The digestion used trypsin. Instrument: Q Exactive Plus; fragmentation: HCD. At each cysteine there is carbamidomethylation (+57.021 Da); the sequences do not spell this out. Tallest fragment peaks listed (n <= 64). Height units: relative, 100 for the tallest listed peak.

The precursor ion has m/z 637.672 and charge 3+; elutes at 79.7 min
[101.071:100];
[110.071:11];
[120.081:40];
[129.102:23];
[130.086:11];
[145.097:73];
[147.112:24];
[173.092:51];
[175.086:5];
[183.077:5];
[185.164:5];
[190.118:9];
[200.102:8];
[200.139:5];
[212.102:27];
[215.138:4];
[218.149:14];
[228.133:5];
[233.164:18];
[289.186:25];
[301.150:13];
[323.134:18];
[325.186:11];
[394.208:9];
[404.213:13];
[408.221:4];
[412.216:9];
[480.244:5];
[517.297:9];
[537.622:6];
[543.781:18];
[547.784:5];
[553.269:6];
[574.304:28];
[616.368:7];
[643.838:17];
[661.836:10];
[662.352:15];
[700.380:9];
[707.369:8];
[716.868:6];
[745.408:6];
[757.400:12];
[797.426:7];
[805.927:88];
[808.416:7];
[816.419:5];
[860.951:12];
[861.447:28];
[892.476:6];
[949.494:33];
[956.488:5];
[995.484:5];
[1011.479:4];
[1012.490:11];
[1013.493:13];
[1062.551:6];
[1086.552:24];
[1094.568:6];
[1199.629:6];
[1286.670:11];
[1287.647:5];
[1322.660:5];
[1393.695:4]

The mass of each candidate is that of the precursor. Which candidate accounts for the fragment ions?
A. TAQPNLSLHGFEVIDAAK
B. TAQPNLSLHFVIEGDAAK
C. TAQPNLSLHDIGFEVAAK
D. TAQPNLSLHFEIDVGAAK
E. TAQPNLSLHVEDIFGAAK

Option A, TAQPNLSLHGFEVIDAAK. Number of matched b and y ions: 20 for A, 16 for B, 16 for C, 15 for D and 15 for E.

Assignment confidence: 99%
Explained peaks: 101.07 is Imm-Q, 110.07 is Imm-H, 120.08 is Imm-F, 129.10 is y1-H2O, 130.09 is y1-NH3, 145.10 is y3(2+), 147.11 is y1, 173.09 is b2, 200.10 is internal-AQ, 200.14 is y2-H2O, 212.10 is internal-PN, 218.15 is y2, 228.13 is internal-NL, 289.19 is y3, 301.15 is b3, 325.19 is internal-PNL, 404.21 is y4, 412.22 is internal-PNLS, 517.30 is y5, 537.62 is y15(3+), 543.78 is y10(2+), 616.37 is y6, 643.84 is y12(2+), 700.38 is y13(2+), 745.41 is y7, 757.40 is y14(2+), 805.93 is y15(2+), 808.42 is b8-NH3, 860.95 is y16-H2O(2+), 861.45 is y16-NH3(2+), 892.48 is y8, 949.49 is y9, 1086.55 is y10, 1199.63 is y11, 1286.67 is y12